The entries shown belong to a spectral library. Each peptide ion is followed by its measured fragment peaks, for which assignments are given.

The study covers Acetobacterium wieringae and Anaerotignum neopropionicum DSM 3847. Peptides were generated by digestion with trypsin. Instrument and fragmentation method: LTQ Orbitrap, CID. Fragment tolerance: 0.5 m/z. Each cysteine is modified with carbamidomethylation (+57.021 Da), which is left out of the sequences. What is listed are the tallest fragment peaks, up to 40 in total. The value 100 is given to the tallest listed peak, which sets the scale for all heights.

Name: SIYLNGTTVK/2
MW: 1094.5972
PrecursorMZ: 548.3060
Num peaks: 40
173.1 14 a2
201.1 9 b2
249.2 1
277.1 2
319.0 3
347.3 3 y3
364.1 7 b3
424.4 5
439.5 2
448.3 36 y4
449.3 2
477.0 7
482.5 2
505.3 12 y5
525.9 2
530.7 17
538.5 2
539.6 16 prec-H2O^2
540.7 1
573.2 1
591.1 4 b5
619.5 30 y6
630.6 1
714.3 1
715.4 1
731.4 1
732.4 22 y7
749.2 1
866.4 2
877.5 2 y8-H2O
878.5 3 y8-NH3
895.5 100 y8
908.5 3
913.4 2
914.3 2
915.4 6
931.3 2
932.5 1
949.3 2
963.3 2
Conf.: near certain, 99%